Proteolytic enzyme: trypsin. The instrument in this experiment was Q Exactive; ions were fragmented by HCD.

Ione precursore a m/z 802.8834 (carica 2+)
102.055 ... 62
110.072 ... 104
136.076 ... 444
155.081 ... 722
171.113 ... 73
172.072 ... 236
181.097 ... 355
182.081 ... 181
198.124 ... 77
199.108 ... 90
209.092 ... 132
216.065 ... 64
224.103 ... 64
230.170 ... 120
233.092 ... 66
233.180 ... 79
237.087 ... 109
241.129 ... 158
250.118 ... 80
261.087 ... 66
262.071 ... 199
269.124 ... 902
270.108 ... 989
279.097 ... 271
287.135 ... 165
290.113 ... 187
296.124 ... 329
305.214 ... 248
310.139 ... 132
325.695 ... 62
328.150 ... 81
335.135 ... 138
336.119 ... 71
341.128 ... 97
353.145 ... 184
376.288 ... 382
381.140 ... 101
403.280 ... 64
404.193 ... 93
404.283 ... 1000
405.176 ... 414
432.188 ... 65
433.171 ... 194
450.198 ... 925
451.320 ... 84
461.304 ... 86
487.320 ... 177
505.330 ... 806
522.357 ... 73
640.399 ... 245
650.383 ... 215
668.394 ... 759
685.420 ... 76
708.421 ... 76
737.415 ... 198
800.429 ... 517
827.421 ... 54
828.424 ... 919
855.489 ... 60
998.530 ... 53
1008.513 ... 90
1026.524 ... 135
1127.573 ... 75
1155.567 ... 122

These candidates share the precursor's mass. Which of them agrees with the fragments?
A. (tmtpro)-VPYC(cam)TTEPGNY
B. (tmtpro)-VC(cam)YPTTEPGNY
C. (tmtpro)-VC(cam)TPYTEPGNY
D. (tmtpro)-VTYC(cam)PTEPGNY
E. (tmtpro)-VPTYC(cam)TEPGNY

D, (tmtpro)-VTYC(cam)PTEPGNY. Number of matched b and y ions: 7 for A, 7 for B, 7 for C, 10 for D and 7 for E.

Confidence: 0.99
Peaks accounted for: 404.283 b1, 450.198 y4, 828.424 b4, 269.124 int PGN, 505.330 b2, 668.394 b3, 155.081 int PG, 800.429 a4, 136.076 imm. Y, 376.288 a1, 181.097 int PT-H2O, 296.124 y2, 279.097 y2-NH3, 305.214 whole tag, 640.399 a3, 172.072 int GN, 650.383 b3-H2O, 433.171 y4-NH3, 353.145 y3, 182.081 y1, 487.320 b2-H2O, 335.135 y3-H2O, 1026.524 b6, 310.139 int PTE-H2O, 1155.567 b7, 199.108 int PT, 1008.513 b6-H2O, 328.150 int PTE, 1127.573 a7, 171.113 int PT-CO, 336.119 y3-NH3, 432.188 y4-H2O, 102.055 imm. E, 998.530 a6